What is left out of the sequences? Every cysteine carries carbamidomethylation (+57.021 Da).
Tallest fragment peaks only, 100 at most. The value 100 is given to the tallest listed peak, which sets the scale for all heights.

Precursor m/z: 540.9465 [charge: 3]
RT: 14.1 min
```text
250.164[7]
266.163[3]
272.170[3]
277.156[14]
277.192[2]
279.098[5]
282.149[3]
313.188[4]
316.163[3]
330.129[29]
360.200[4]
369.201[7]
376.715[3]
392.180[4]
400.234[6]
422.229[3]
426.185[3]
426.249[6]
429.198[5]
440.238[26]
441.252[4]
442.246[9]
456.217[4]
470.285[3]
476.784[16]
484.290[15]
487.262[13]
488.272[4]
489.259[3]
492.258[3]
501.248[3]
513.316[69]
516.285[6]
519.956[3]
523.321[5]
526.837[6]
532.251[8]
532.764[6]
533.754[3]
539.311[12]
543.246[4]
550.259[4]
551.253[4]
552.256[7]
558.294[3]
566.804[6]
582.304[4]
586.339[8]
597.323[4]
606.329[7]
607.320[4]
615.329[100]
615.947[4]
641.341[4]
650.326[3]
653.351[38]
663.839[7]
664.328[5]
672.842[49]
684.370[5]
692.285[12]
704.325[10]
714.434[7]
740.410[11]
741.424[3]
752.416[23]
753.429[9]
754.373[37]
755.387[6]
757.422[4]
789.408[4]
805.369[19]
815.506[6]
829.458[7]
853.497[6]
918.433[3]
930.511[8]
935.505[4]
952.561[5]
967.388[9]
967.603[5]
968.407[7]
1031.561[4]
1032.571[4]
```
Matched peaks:
| m/z | ion |
|---|---|
| 277.16 | b2 |
| 392.18 | b3 |
| 400.23 | y3 |
| 487.26 | y4 |
| 516.29 | y9++ |
| 558.29 | y10-NH3++ |
| 566.80 | y10++ |
| 586.34 | y5 |
| 606.33 | y11-H2O++ |
| 615.33 | y11++ |
| 663.84 | y12-H2O++ |
| 664.33 | y12-NH3++ |
| 672.84 | y12++ |
| 714.43 | y6 |
| 754.37 | y13++ |
| 829.46 | y7 |
| 930.51 | y8 |
| 1031.56 | y9 |
| 1032.57 | y9 M+1 |
Putative peptide: IYDPTTTDKVSPQR
Chance of being right: 0.99
Formula: C70H113N19O25
Bond coverage: 11 of 13
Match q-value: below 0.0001
Organism: Myxococcus xanthus
Residues whose order the peaks leave open: P12-R14

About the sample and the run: Sample source (organism): Myxococcus xanthus DK 1622. Sample conditions: strain: DK1622 background; material: cells. The proteins were cleaved with trypsin. Which instrument and fragmentation? Orbitrap Exploris 480 and HCD.